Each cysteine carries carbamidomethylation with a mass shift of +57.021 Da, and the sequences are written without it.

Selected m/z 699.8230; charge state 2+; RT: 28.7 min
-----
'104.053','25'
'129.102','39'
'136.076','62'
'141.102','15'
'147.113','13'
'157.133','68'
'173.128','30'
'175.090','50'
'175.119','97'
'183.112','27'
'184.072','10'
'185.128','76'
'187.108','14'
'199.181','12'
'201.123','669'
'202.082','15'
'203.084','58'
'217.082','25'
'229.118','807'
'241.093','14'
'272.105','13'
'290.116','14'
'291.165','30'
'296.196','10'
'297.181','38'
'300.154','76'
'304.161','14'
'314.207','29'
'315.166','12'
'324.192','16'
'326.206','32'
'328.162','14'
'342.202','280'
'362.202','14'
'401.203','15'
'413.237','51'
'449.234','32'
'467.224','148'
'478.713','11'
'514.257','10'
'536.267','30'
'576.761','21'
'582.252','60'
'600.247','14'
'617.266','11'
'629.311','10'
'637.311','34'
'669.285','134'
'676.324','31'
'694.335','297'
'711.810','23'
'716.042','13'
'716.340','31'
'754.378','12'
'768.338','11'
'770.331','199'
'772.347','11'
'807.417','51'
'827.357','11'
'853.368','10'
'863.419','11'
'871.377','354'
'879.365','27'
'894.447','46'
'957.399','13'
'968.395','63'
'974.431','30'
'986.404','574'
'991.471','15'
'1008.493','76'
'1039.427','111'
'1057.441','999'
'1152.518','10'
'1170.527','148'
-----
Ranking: {"DLIADTTSDYER": "very high"}
Mods: none
Theoretical neutral mass: 1397.6311 Da
Precursor error: +0.3 ppm
Backbone bonds with an ion: 10 of 11
Measured neutral mass: 1397.631 Da
Fragment ions: 1057.441 = y9 | 229.118 = b2 | 201.123 = a2 | 986.404 = y8 | 871.377 = y7 | 342.202 = b3 | 770.331 = y6 | 467.224 = y3 | 1170.527 = y10 | 669.285 = y5 | 1039.427 = y9-H2O | 175.119 = y1 | 185.128 = int IA | 300.154 = int IAD | 157.133 = int IA-CO | 968.395 = y8-H2O | 136.076 = immonium Y | 582.252 = y4 | 413.237 = b4 | 314.207 = a3 | 217.082 = int DT | 576.761 = y10-H2O(2+) | 324.192 = b3-H2O | 401.203 = int IADT | 304.161 = y2 | 1152.518 = y10-H2O | 853.368 = y7-H2O | 629.311 = b6

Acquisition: The sample: material: salivary glands (mature females); extract: soluble protein, trypsin digest. Digestion protease: trypsin. Instrument | Q Exactive Plus.